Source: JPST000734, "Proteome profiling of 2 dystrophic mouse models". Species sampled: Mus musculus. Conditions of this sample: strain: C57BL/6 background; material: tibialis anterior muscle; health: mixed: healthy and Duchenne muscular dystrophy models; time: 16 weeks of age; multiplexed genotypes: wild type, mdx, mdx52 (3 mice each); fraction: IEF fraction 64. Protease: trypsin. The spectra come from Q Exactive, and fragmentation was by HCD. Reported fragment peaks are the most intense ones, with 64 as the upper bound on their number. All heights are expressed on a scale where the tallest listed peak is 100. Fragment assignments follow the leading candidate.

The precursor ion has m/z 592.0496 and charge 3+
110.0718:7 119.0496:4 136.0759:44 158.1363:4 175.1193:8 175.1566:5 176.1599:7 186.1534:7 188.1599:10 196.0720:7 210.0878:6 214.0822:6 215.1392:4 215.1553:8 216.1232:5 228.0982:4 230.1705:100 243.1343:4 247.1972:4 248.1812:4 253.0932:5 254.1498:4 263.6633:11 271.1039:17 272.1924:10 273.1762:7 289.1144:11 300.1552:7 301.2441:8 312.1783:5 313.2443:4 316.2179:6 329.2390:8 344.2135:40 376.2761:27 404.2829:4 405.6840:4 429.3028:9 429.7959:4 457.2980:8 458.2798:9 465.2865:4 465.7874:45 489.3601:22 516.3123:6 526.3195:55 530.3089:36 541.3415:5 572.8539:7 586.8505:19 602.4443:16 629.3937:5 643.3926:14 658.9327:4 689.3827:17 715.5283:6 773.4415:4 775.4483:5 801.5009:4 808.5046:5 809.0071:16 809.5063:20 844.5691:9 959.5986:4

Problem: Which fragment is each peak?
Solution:
376.2761 y1 +K[TMT6plex]
489.3601 y2 +L
602.4443 y3 +I
715.5283 y4 +I
844.5691 y5 +E
959.5986 y6 +D
658.9327 y7++ +K[TMT6plex]
329.2390 b1 +[TMT6plex]-V
458.2798 b2 +E
465.7874 b4++ +K[TMT6plex]D
530.3089 b5++ +E
586.8505 b6++ +I
643.3926 b7++ +I
301.2441 a1
230.1705 intact tag

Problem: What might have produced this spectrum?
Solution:
#1 [TMT6plex]-VEK[TMT6plex]DEIILK[TMT6plex] (almost certain, 99%)

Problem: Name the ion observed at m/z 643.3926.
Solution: Peak m/z 643.3926 -> b7++: the first 7 residues (VEKDEII), charge 2+.

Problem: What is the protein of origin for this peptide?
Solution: Titin (Ttn, A2ASS6), residues 13464 to 13472.

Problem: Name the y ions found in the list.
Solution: y1, y2, y3, y4, y5, y6 and y7.